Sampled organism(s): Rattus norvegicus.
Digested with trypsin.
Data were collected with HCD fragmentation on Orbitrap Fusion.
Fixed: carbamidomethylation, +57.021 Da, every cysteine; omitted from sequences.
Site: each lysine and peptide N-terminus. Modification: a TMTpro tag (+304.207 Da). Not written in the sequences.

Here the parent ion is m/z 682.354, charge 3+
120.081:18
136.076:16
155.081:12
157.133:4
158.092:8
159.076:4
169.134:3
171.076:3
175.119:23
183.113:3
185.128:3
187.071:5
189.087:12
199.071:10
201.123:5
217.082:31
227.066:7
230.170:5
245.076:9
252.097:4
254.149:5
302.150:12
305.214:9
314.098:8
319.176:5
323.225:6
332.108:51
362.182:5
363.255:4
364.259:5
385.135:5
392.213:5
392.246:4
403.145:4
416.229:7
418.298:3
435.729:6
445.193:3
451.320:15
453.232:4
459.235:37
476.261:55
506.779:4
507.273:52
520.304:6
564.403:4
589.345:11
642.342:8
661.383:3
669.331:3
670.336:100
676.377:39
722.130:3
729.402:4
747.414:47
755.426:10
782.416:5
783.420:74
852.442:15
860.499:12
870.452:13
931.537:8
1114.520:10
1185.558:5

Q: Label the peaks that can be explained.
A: 120.081 is F immonium, 136.076 is Y immonium, 155.081 is internal PG, 157.133 is internal AL-CO, 158.092 is y1-NH3, 159.076 is internal AS, 175.119 is y1, 183.113 is internal IS-H2O, 185.128 is internal AL, 187.071 is internal DA, 189.087 is internal SE-CO, 199.071 is internal SE-H2O, 201.123 is internal IS, 217.082 is internal SE, 227.066 is internal ED-H2O, 245.076 is internal ED, 302.150 is internal PGF, 305.214 is whole tag, 314.098 is internal SED-H2O, 332.108 is internal SED, 362.182 is y3-NH3, 392.246 is b1, 403.145 is internal SEDA, 445.193 is internal ISED, 459.235 is y4-NH3, 476.261 is y4, 507.273 is b2, 589.345 is y5, 642.342 is a3, 670.336 is b3, 676.377 is y6, 729.402 is y7-H2O, 747.414 is y7, 755.426 is a4, 783.420 is b4, 852.442 is b5-H2O, 860.499 is y8, 870.452 is b5, 931.537 is y9, 1114.520 is b7, 1185.558 is b8

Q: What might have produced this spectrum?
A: SDYISEDALASLPGFR
Match probability: 99%

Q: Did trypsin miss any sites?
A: There are none.

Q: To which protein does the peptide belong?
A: Glycerophosphocholine cholinephosphodiesterase ENPP6 (Enpp6, B0BND0), residues 36 to 51.

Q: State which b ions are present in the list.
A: b1, b2, b3, b4, b5, b7 and b8.

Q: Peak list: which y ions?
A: y1, y4, y5, y6, y7, y8 and y9.